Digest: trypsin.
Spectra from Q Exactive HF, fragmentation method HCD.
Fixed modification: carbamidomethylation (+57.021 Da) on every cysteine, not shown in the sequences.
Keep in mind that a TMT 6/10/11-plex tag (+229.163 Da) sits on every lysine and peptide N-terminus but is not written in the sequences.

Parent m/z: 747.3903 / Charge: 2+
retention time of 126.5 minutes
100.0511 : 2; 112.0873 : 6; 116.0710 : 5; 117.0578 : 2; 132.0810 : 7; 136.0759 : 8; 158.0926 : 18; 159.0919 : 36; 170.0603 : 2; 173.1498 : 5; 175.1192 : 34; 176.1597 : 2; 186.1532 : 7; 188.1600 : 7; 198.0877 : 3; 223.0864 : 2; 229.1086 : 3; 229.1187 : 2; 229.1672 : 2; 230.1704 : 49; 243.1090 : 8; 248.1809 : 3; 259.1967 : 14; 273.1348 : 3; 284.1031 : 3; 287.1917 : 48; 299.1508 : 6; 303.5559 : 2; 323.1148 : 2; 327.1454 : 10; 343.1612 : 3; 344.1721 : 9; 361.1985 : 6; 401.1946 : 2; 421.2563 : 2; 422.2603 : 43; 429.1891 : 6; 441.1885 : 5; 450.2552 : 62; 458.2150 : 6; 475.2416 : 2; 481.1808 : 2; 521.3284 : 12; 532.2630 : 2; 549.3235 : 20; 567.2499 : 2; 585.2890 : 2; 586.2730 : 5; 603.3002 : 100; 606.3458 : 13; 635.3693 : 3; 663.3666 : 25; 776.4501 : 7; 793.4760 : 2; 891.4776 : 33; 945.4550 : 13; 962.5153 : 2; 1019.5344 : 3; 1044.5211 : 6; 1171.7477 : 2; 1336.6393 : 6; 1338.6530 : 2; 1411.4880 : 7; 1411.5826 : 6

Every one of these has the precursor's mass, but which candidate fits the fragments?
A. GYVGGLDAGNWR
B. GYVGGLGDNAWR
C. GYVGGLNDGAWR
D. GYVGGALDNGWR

The answer is A.

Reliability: almost certain, 99%
Peak identities:
- 175.12: y1
- 361.20: y2
- 475.24: y3
- 532.26: y4
- 603.30: y5
- 945.46: y9
- 1044.52: y10
- 287.19: b1
- 450.26: b2
- 549.32: b3
- 606.35: b4
- 663.37: b5
- 776.45: b6
- 891.48: b7
- 962.52: b8
- 1019.53: b9
- 158.09: y1-NH3
- 344.17: y2-NH3
- 458.22: y3-NH3
- 586.27: y5-NH3
- 259.20: a1
- 422.26: a2
- 521.33: a3
- 635.37: a5
- 229.12: int LD
- 243.11: int AGN
- 343.16: int GGLD
- 429.19: int AGNW
- 112.09: immonium R-NH3
- 136.08: immonium Y
- 159.09: immonium W
- 230.17: cleaved tag